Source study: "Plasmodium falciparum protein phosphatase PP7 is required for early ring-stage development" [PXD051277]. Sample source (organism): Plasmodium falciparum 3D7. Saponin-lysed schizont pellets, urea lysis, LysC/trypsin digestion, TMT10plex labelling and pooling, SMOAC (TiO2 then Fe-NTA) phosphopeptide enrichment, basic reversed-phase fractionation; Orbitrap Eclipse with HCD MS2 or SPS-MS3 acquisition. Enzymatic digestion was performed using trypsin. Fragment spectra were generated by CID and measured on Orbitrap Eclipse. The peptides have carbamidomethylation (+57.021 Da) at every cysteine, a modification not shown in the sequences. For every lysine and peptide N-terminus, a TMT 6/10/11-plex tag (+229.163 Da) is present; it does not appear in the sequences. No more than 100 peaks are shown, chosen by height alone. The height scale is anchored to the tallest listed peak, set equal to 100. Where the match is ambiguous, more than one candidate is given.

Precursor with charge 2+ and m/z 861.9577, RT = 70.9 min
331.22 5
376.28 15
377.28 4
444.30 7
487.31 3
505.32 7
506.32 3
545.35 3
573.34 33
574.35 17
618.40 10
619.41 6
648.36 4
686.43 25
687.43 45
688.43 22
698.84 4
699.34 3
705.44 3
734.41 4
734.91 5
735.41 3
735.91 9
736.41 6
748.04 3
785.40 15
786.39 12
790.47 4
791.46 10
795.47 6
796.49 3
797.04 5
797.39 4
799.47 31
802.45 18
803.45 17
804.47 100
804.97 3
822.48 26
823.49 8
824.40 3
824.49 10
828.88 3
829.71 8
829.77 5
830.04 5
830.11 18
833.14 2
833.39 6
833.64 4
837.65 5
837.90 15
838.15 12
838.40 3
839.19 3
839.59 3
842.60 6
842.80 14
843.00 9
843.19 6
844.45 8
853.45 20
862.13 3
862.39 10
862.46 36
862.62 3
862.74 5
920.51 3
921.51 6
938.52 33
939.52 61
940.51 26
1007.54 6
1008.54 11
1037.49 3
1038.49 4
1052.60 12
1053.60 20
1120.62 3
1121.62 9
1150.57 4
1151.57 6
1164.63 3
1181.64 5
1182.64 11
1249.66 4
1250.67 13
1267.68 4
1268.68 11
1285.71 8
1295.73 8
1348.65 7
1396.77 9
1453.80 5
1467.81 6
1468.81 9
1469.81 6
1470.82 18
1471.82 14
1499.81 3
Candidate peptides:
1) TLELHDS[Phospho]IEK [confident, 99%]
PTMs: phosphorylation on S7; Elemental formula: C67[13C]8H126N15[15N]2O26P; Precursor error: +0.1 ppm; Share of listed intensity explained: 38%; Backbone bonds with an ion: 8 of 9; From protein: Uncharacterized protein (PF3D7_0710200, Q8IBY8); Residues: 2810-2819; Taxon: Plasmodium falciparum; Stretches of unproven order: H5-D6
Fragment assignments:
ion	m/z
y1	376.28
y2	505.32
y3	618.40
y4	785.40
y6	1037.49
y7	1150.57
b1	331.22
b2	444.30
b3	573.34
b4	686.43
b6	938.52
y2-H2O	487.31
y4-H3PO4	687.43
y5-H3PO4	802.45
y6-H3PO4	939.52
y7-H3PO4	1052.60
y8-H3PO4	1181.64
b6-H2O	920.51
b7-H3PO4	1007.54
b8-H3PO4	1120.62
b9-H3PO4	1249.66
a3	545.35
y1 isotope	377.28
y2 isotope	506.32
b3 isotope	574.35
y3 isotope	619.41
y4-H3PO4 isotope	688.43
y5-H3PO4 isotope	803.45
y6-H3PO4 isotope	940.51
y7 isotope	1151.57